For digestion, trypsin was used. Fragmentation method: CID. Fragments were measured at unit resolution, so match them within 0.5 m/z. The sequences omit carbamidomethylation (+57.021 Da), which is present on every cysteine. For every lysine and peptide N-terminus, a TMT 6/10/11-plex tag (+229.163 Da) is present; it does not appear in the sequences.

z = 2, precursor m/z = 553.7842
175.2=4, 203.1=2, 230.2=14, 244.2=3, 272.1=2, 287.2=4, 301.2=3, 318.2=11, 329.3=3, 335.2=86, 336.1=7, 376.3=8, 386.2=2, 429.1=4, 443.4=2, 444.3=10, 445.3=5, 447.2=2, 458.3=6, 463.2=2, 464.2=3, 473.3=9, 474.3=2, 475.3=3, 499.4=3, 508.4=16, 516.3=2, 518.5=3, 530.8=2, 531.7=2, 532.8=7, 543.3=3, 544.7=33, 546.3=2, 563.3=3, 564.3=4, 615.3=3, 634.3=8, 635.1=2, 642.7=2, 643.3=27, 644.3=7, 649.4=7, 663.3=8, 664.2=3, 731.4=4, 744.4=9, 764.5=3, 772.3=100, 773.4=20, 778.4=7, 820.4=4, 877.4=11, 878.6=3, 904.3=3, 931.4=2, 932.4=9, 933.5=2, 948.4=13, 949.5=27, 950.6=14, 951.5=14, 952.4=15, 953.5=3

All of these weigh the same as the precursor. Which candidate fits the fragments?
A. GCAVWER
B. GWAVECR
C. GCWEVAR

Answer: B, GWAVECR.

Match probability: 0.99
Peak annotations: 175.2 y1, 287.2 b1, 335.2 y2, 447.2 y3-NH3, 464.2 y3, 473.3 b2, 474.3 b2 M+1, 516.3 a3, 544.7 p-H2O(2+), 563.3 y4, 615.3 a4, 634.3 y5, 635.1 y5 M+1, 643.3 b4, 644.3 b4 M+1, 744.4 a5, 772.3 b5, 773.4 b5 M+1, 820.4 y6, 932.4 b6, 933.5 b6 M+1